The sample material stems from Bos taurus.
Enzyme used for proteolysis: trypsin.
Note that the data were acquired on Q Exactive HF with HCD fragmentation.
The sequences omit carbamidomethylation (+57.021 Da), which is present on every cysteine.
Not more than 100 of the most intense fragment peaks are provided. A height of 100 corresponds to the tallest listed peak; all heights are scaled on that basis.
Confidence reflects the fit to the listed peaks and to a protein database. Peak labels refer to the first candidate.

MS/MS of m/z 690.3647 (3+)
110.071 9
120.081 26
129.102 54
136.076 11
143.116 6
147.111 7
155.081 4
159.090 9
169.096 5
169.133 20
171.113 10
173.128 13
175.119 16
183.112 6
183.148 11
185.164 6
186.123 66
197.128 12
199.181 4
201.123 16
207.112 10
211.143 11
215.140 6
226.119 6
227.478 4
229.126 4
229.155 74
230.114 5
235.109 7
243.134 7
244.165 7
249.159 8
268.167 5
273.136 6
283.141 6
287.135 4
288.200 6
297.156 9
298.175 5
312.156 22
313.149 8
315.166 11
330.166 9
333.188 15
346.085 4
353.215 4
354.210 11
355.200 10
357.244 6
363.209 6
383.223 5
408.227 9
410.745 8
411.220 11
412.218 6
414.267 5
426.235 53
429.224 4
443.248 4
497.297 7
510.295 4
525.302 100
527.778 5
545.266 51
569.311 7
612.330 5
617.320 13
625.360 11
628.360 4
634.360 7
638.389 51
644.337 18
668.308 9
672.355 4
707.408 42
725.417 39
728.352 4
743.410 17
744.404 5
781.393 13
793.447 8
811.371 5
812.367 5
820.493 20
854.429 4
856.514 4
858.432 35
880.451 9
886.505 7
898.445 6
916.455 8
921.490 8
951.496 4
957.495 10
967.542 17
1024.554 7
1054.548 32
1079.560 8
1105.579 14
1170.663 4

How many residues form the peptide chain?
Its length is 20 residues.

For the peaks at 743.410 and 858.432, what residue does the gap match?
Peak-to-peak difference 115.022; matches aspartate (D), residue mass 115.027.

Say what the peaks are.
a2+ = 143.116, b2+ = 171.113, y1+ = 175.119, y2-NH3+ = 229.126, y5++ = 273.136, y3+ = 333.188, y10++ = 527.778, y5+ = 545.266, y6+ = 644.337, y7+ = 743.410, y8+ = 858.432, b9-H2O+ = 898.445, b9+ = 916.455, y9+ = 957.495, y10+ = 1054.548

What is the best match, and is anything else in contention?
  VASESISLEVPVDVVPDSAR: 99%

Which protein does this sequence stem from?
Alpha-2-macroglobulin like 1 (A2ML1, F1MB32), residues 928 to 947.

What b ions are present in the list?
b2 and b9.

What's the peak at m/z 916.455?
m/z 916.455 is due to b9+, that is, the first 9 residues (VASESISLE), charge 1+.

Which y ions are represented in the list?
y1, y3, y5, y6, y7, y8, y9 and y10.